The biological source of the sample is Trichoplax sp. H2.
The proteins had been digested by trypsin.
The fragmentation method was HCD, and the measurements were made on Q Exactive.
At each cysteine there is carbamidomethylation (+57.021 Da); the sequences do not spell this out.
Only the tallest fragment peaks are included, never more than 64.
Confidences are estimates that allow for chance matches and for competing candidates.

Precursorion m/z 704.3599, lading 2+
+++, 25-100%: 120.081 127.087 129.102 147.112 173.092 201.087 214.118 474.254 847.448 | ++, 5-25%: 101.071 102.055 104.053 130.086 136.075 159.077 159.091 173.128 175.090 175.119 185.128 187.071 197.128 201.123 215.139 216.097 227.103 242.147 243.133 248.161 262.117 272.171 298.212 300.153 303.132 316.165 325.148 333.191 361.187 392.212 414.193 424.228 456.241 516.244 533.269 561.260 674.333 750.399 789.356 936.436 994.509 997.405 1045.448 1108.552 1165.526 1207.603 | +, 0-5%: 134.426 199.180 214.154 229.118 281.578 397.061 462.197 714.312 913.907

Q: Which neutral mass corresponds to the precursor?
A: Evaluating 2 × (m/z − 1.00728) gives 1406.705 Da.

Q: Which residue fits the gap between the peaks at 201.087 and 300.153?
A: Gap 99.066: valine (V), residue mass 99.068.

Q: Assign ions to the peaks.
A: 147.112 (y1 +K), 392.212 (y4 +TGS), 750.399 (y8), 847.448 (y9 +P), 424.228 (y9^2), 994.509 (y10 +F), 1108.552 (y11 +N), 1207.603 (y12 +V), 201.087 (b2 +AE), 300.153 (b3 +V), 414.193 (b4 +N), 561.260 (b5 +F), 129.102 (y1-H2O), 130.086 (y1-NH3), 173.092 (a2), 533.269 (a5), 159.077 (internal SA), 173.128 (internal SL-CO), 197.128 (internal LT-H2O), 201.123 (internal SL), 214.118 (internal VN), 215.139 (internal LT), 229.118 (internal EV), 262.117 (internal NF), 361.187 (internal VNF), 456.241 (internal PSASL), 102.055 (imm E), 120.081 (imm F)

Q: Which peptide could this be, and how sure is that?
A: AEVNFPSASLTGSK, 99%